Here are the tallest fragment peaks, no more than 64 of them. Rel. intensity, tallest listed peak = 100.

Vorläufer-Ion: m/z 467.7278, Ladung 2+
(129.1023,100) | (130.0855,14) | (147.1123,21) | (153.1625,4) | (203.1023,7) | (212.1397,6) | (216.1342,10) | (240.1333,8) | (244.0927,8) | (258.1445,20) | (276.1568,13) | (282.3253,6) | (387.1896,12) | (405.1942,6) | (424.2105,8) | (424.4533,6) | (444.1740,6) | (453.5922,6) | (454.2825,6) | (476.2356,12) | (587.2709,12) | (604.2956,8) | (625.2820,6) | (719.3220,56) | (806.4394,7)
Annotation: y1-H2O = 129.10 | y1-NH3 = 130.09 | y1 = 147.11 | b2 = 216.13 | int(DQ) = 244.09 | y2-H2O = 258.14 | y2 = 276.16 | y3-H2O = 387.19 | y3 = 405.19 | y7^2 = 424.21 | int(DQAE) = 444.17 | y4 = 476.24 | y5-NH3 = 587.27 | y5 = 604.30 | y6 = 719.32
Putative peptide: SKDQAEEK (very high, 99%)
Cleavages seen: 7 of 7; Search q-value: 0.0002; Source protein: Serine/arginine-rich splicing factor 4 (SRSF4, Q08170); Taxon: Homo sapiens

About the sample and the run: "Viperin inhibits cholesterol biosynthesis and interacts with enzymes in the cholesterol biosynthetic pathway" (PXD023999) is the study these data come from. The sample material stems from Homo sapiens. The study asks how the antiviral protein viperin affects cholesterol biosynthesis and which proteins it binds. FLAG-tagged viperin or empty vector was expressed in HEK293T cells, and anti-FLAG immunoprecipitates were analysed by label-free proteomics in triplicate to define the viperin interactome. Recorded for this sample: strain: HEK293T; material: cells; genotype: 3x-FLAG empty vector; treatment: anti-FLAG pull-down; extract: anti-FLAG immunoprecipitation. Proteolytic enzyme: trypsin. Instrument: Orbitrap Fusion; fragmentation: HCD.